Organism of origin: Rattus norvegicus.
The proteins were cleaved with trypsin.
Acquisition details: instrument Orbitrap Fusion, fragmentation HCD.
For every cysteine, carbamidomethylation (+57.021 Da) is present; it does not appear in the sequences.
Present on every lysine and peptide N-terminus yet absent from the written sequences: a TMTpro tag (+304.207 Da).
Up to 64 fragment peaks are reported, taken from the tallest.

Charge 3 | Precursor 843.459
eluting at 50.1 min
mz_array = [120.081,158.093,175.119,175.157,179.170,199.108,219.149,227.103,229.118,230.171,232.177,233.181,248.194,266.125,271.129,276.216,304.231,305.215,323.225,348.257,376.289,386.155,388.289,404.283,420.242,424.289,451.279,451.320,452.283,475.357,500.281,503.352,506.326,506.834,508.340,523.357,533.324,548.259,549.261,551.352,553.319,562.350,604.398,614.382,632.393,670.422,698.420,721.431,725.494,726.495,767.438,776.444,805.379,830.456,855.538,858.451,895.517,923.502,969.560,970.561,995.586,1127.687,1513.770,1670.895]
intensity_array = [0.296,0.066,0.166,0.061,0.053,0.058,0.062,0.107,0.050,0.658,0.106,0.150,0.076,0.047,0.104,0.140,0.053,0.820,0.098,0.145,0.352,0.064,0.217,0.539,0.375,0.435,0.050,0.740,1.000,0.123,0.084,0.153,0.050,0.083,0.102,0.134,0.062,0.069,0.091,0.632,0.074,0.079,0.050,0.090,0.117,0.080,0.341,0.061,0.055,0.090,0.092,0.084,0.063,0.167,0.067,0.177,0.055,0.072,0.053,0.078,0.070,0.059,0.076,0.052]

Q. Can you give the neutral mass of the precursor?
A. 2527.355 Da, obtained as 3 × (m/z − 1.00728).

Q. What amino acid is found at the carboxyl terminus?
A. Residue: lysine (K).

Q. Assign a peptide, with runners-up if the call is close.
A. FVFCPETTDDEKK
P(correct): 99%

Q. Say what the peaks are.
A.
ion	m/z
b1	452.283
cleaved tag	305.215
y1	451.320
b2	551.352
a1	424.289
b3	698.420
imm F	120.081
b4	858.451
a4	830.456
a2	523.357
y3 2+	506.834
a3	670.422
y4	1127.687

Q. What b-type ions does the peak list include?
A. b1, b2, b3 and b4.

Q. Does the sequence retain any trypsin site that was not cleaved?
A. n = 1; after K12.